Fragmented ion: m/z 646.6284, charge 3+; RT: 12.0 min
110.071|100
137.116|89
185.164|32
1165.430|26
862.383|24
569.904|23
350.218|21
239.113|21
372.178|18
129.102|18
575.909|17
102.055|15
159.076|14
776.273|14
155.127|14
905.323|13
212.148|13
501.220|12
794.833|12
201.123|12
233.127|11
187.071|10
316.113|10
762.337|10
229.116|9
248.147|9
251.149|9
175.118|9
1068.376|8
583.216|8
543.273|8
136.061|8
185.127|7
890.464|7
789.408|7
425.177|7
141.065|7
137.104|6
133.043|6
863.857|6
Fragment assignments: E immonium (102.06), H immonium (110.07), C(cam) immonium (133.04), y1-H2O (137.12), internal-TG-H2O (141.07), y1 (155.13), internal-TG (159.08), a2 (185.16), internal-GE (187.07), y2 (212.15), internal-HT (239.11), internal-IH (251.15), b3 (350.22), y3 (372.18), internal-HTGE (425.18), y4 (501.22), y14³⁺ (575.91), y9²⁺ (583.22), y6 (776.27), y13²⁺ (794.83), b14²⁺ (863.86), y7 (905.32), y8 (1068.38), y9 (1165.43)
Top hit: VIHTGEK[Label:13C(6)15N(2)]PYEC[Carbamidomethyl]DEC[Carbamidomethyl]GK[Label:13C(6)15N(2)]
Probability correct: 0.99
Other possibilities: none found
Modified residues: a heavy SILAC label on K7, carbamidomethylation on C11, carbamidomethylation on C14 and a heavy SILAC label on K16
Molecular formula: C68[13C]12H124N18[15N]4O29S2
Calculated mass: 1936.8630 Da
Precursor mass error: +0.2 ppm
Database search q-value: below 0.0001
Protein match: Zinc finger protein 62 homolog (ZFP62, Q8NB50)
Protein positions: 357-372
Neutral mass: 1936.863 Da

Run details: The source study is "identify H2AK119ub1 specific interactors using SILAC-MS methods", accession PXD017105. The sample comes from Homo sapiens. Conditions of this sample: strain: HEK293T; material: nuclear extract pull-down; extract: mononucleosome pull-down, in-gel digest; bait: H2AK119ub1 mononucleosome and unmodified H2A mononucleosome mixed. Proteins were digested with trypsin. Run on Q Exactive, fragmented with HCD.